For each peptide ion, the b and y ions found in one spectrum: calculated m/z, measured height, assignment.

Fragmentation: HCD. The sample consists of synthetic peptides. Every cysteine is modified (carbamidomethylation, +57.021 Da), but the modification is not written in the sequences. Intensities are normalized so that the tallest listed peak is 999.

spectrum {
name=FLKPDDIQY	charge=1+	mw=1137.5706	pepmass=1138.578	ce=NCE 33
│ Peak m/z │ int │ Annotation │
│ 261.160 │ 75 │ b2 │
│ 310.140 │ 167 │ y2 │
│ 389.255 │ 58 │ b3 │
│ 486.307 │ 43 │ b4 │
│ 601.334 │ 99 │ b5 │
│ 716.361 │ 267 │ b6 │
│ 750.330 │ 999 │ y6 │
│ 829.445 │ 314 │ b7 │
│ 878.425 │ 461 │ y7 │
│ 957.504 │ 164 │ b8 │
│ 991.509 │ 26 │ y8 │
}

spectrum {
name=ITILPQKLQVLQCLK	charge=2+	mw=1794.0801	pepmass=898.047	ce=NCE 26
│ Peak m/z │ int │ Annotation │
│ 147.113 │ 52 │ y1 │
│ 215.139 │ 103 │ b2 │
│ 260.197 │ 48 │ y2 │
│ 328.223 │ 338 │ b3 │
│ 420.228 │ 177 │ y3 │
│ 441.307 │ 223 │ b4 │
│ 548.286 │ 124 │ y4 │
│ 661.370 │ 128 │ y5 │
│ 666.419 │ 23 │ b6 │
│ 677.897 │ 973 │ y11 2+ │
│ 734.439 │ 402 │ y12 2+ │
│ 760.439 │ 68 │ y6 │
│ 768.453 │ 59 │ b13 2+ │
│ 790.981 │ 197 │ y13 2+ │
│ 794.513 │ 18 │ b7 │
│ 841.505 │ 106 │ y14 2+ │
│ 888.497 │ 125 │ y7 │
│ 907.598 │ 61 │ b8 │
│ 1001.581 │ 172 │ y8 │
│ 1035.656 │ 22 │ b9 │
│ 1129.676 │ 78 │ y9 │
│ 1134.724 │ 79 │ b10 │
│ 1247.809 │ 43 │ b11 │
│ 1257.735 │ 27 │ y10 │
│ 1354.787 │ 999 │ y11 │
│ 1375.867 │ 26 │ b12 │
│ 1467.872 │ 45 │ y12 │
}

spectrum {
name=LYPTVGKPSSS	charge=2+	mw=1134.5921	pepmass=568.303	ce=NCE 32
│ Peak m/z │ int │ Annotation │
│ 106.050 │ 11 │ y1 │
│ 193.082 │ 13 │ y2 │
│ 277.155 │ 91 │ b2 │
│ 331.179 │ 8 │ y7 2+ │
│ 377.167 │ 205 │ y4 │
│ 430.230 │ 999 │ y9 2+ │
│ 505.262 │ 37 │ y5 │
│ 511.761 │ 24 │ y10 2+ │
│ 562.283 │ 291 │ y6 │
│ 661.352 │ 401 │ y7 │
│ 762.399 │ 340 │ y8 │
│ 859.452 │ 385 │ y9 │
}

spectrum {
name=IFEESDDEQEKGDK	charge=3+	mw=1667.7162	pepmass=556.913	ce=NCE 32
│ Peak m/z │ int │ Annotation │
│ 147.113 │ 145 │ y1 │
│ 261.160 │ 366 │ b2 │
│ 262.140 │ 36 │ y2 │
│ 319.161 │ 225 │ y3 │
│ 390.202 │ 41 │ b3 │
│ 417.204 │ 32 │ y7 2+ │
│ 447.256 │ 161 │ y4 │
│ 474.717 │ 129 │ y8 2+ │
│ 532.231 │ 86 │ y9 2+ │
│ 575.747 │ 422 │ y10 2+ │
│ 640.268 │ 510 │ y11 2+ │
│ 704.357 │ 89 │ y6 │
│ 704.789 │ 980 │ y12 2+ │
│ 721.304 │ 17 │ b6 │
│ 778.323 │ 999 │ y13 2+ │
│ 833.400 │ 101 │ y7 │
│ 948.427 │ 114 │ y8 │
│ 1063.454 │ 90 │ y9 │
│ 1150.486 │ 205 │ y10 │
│ 1279.528 │ 104 │ y11 │
}

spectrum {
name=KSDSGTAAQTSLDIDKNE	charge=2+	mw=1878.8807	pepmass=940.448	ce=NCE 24
│ Peak m/z │ int │ Annotation │
│ 216.134 │ 91 │ b2 │
│ 262.103 │ 134 │ y2 │
│ 331.161 │ 367 │ b3 │
│ 390.198 │ 650 │ y3 │
│ 505.225 │ 490 │ y4 │
│ 576.262 │ 131 │ b6 │
│ 618.309 │ 395 │ y5 │
│ 631.797 │ 90 │ b13 2+ │
│ 647.299 │ 242 │ b7 │
│ 718.337 │ 202 │ b8 │
│ 733.336 │ 286 │ y6 │
│ 809.900 │ 204 │ b16 2+ │
│ 846.395 │ 480 │ b9 │
│ 866.921 │ 999 │ b17 2+ │
│ 876.400 │ 271 │ y17 2+ │
│ 933.452 │ 326 │ y8 │
│ 947.443 │ 230 │ b10 │
│ 1034.475 │ 424 │ b11 │
│ 1034.500 │ 424 │ y9 │
│ 1147.559 │ 217 │ b12 │
│ 1162.559 │ 133 │ y10 │
│ 1233.596 │ 134 │ y11 │
│ 1262.586 │ 322 │ b13 │
│ 1304.633 │ 111 │ y12 │
│ 1490.697 │ 255 │ b15 │
}

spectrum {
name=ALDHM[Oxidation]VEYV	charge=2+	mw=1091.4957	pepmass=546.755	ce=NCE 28
│ Peak m/z │ int │ Annotation │
│ 118.086 │ 287 │ y1 │
│ 185.128 │ 40 │ b2 │
│ 281.150 │ 484 │ y2 │
│ 300.155 │ 6 │ b3 │
│ 342.163 │ 30 │ b6 2+ │
│ 406.684 │ 152 │ b7 2+ │
│ 410.192 │ 13 │ y3 │
│ 437.214 │ 57 │ b4 │
│ 488.216 │ 26 │ b8 2+ │
│ 584.250 │ 158 │ b5 │
│ 683.318 │ 285 │ b6 │
│ 812.361 │ 999 │ b7 │
│ 908.382 │ 23 │ y7 │
│ 975.424 │ 332 │ b8 │
}

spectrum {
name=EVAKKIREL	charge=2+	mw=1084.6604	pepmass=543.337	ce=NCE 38
│ Peak m/z │ int │ Annotation │
│ 132.102 │ 12 │ y1 │
│ 229.118 │ 174 │ b2 │
│ 300.155 │ 11 │ b3 │
│ 329.716 │ 23 │ y5 2+ │
│ 393.763 │ 149 │ y6 2+ │
│ 413.269 │ 38 │ b7 2+ │
│ 417.246 │ 198 │ y3 │
│ 428.250 │ 8 │ b4 │
│ 429.282 │ 211 │ y7 2+ │
│ 477.790 │ 206 │ b8 2+ │
│ 478.816 │ 71 │ y8 2+ │
│ 530.330 │ 481 │ y4 │
│ 658.425 │ 999 │ y5 │
│ 669.429 │ 11 │ b6 │
│ 786.520 │ 399 │ y6 │
│ 857.557 │ 731 │ y7 │
│ 954.573 │ 13 │ b8 │
│ 956.625 │ 26 │ y8 │
}

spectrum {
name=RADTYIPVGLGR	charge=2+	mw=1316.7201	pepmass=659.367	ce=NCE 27
│ Peak m/z │ int │ Annotation │
│ 175.119 │ 165 │ y1 │
│ 228.146 │ 65 │ b2 │
│ 232.140 │ 22 │ y2 │
│ 343.172 │ 999 │ b3 │
│ 402.246 │ 47 │ y4 │
│ 444.220 │ 59 │ b4 │
│ 598.367 │ 224 │ y6 │
│ 607.283 │ 75 │ b5 │
│ 711.451 │ 59 │ y7 │
│ 720.367 │ 441 │ b6 │
│ 874.515 │ 92 │ y8 │
│ 916.489 │ 108 │ b8 │
│ 973.510 │ 122 │ b9 │
│ 975.562 │ 912 │ y9 │
│ 1086.594 │ 82 │ b10 │
│ 1090.589 │ 91 │ y10 │
│ 1143.616 │ 121 │ b11 │
│ 1161.626 │ 178 │ y11 │
}

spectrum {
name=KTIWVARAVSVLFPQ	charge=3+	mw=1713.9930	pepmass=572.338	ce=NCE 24
│ Peak m/z │ int │ Annotation │
│ 147.076 │ 71 │ y1 │
│ 244.129 │ 999 │ y2 │
│ 343.234 │ 2 │ b3 │
│ 391.198 │ 61 │ y3 │
│ 504.282 │ 3 │ y4 │
│ 513.316 │ 13 │ b9 2+ │
│ 556.832 │ 17 │ b10 2+ │
│ 606.367 │ 131 │ b11 2+ │
│ 628.382 │ 4 │ b5 │
│ 662.909 │ 484 │ b12 2+ │
│ 736.443 │ 828 │ b13 2+ │
│ 784.969 │ 26 │ b14 2+ │
│ 1025.625 │ 7 │ b9 │
│ 1211.726 │ 8 │ b11 │
│ 1324.810 │ 24 │ b12 │
}